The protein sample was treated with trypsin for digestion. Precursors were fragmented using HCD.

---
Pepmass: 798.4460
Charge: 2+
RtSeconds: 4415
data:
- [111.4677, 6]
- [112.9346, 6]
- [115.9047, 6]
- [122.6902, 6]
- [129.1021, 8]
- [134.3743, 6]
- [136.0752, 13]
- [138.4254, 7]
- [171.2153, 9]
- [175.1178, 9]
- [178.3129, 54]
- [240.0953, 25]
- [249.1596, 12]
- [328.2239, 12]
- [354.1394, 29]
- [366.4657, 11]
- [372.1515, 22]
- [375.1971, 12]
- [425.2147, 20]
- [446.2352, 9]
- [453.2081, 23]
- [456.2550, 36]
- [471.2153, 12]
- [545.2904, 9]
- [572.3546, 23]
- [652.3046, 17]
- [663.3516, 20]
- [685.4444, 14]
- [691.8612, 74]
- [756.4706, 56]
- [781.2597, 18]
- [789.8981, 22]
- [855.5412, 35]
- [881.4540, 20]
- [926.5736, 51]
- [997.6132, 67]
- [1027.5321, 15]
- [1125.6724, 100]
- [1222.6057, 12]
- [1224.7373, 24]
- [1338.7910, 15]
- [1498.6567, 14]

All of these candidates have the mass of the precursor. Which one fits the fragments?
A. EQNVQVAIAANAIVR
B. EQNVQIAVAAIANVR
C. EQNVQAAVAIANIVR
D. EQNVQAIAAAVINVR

Option C, EQNVQAAVAIANIVR.

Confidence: 99%
Assigned peaks: y1 175.1178, b2-H2O 240.0953, b3-H2O 354.1394, b3 372.1515, b4-H2O 453.2081, b4 471.2153, y5 572.3546, b6-H2O 652.3046, y6 685.4444, y7 756.4706, y8 855.5412, y9 926.5736, y10 997.6132, y11 1125.6724, y12 1224.7373, y13 1338.7910